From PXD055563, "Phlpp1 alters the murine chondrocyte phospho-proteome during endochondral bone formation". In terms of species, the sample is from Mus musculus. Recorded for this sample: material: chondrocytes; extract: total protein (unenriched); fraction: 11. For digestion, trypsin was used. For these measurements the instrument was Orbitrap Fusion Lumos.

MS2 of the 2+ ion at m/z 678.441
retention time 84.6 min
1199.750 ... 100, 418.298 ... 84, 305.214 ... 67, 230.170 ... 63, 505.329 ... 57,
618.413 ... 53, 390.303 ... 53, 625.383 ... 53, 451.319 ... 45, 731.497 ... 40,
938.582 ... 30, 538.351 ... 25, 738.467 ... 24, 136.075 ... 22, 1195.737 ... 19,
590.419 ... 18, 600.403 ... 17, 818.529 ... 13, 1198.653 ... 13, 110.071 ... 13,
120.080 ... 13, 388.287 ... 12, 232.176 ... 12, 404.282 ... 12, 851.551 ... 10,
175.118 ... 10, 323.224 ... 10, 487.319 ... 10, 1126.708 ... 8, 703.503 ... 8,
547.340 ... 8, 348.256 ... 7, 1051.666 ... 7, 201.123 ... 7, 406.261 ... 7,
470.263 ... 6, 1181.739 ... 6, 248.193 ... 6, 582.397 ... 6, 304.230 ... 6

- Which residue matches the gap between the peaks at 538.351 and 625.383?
  The match is serine (S): gap 87.032, residue mass 87.032.

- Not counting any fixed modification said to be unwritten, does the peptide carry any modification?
  Yes, the following: a TMTpro tag on the N-terminus and a TMTpro tag on K7.

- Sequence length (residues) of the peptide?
  Number of residues: 7.

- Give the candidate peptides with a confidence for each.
  (+304.21)-ISLISSK(+304.21)
Confidence: 0.99

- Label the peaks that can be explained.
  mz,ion
451.319,y(1)
538.351,y(2)
625.383,y(3)
738.467,y(4)
851.551,y(5)
938.582,y(6)
418.298,b(1)
505.329,b(2)
618.413,b(3)
731.497,b(4)
818.529,b(5)
487.319,b(2)-18
600.403,b(3)-18
390.303,a(1)
590.419,a(3)
703.503,a(4)
201.123,internal-SL
305.214,cleaved tag

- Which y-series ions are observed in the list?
  y1, y2, y3, y4, y5 and y6.

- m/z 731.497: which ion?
  The ion b(4) accounts for m/z 731.497: the first 4 residues (ISLI), charge 1+.